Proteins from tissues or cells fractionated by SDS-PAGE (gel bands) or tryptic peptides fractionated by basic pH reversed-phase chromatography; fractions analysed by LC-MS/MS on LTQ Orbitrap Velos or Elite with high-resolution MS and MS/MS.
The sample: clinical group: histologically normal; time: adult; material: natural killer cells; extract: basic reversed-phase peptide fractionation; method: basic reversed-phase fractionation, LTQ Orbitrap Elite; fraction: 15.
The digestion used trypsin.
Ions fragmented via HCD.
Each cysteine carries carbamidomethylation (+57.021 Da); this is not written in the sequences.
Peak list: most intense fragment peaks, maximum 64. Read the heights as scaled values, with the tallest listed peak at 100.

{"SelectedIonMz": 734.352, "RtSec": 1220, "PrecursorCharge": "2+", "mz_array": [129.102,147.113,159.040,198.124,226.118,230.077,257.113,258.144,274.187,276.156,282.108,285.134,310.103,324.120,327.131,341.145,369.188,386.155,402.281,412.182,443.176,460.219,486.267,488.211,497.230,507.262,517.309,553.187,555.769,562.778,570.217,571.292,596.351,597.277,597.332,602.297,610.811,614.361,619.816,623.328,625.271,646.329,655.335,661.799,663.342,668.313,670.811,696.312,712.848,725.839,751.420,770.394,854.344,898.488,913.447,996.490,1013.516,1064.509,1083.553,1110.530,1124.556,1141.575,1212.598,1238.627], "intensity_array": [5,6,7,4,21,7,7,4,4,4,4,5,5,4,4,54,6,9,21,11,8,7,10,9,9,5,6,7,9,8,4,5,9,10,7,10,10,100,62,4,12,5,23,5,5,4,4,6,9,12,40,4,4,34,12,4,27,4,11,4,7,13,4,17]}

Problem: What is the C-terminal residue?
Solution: Lysine, written K.

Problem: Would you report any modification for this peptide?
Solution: Yes. The peptide carries the following: carbamylation on the N-terminus.

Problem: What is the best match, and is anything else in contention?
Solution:
* (+43.01)-DAPQDFHPDRVK: 0.99

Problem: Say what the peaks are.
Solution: 614.361 = y5 | 619.816 = y10++ | 341.145 = internal PQD | 751.420 = y6 | 898.488 = y7 | 1013.516 = y8 | 655.335 = y11++ | 402.281 = y3 | 226.118 = internal PQ | 1238.627 = y10 | 1141.575 = y9 | 725.839 = parent-NH3++ | 625.271 = internal PQDFH | 412.182 = internal APQD | 610.811 = y10-H2O++ | 488.211 = internal PQDF | 596.351 = y5-H2O | 562.778 = y9-NH3++ | 230.077 = b2 | 597.332 = y5-NH3 | 553.187 = b5-NH3 | 159.040 = b1 | 1124.556 = y9-NH3 | 369.188 = internal PDR | 147.113 = y1 | 517.309 = y4 | 507.262 = y8++ | 285.134 = internal FH | 129.102 = y1-H2O | 571.292 = y9++ | 646.329 = y11-H2O++ | 854.344 = b7 | 198.124 = internal PQ-CO | 570.217 = b5 | 327.131 = b3 | 996.490 = y8-NH3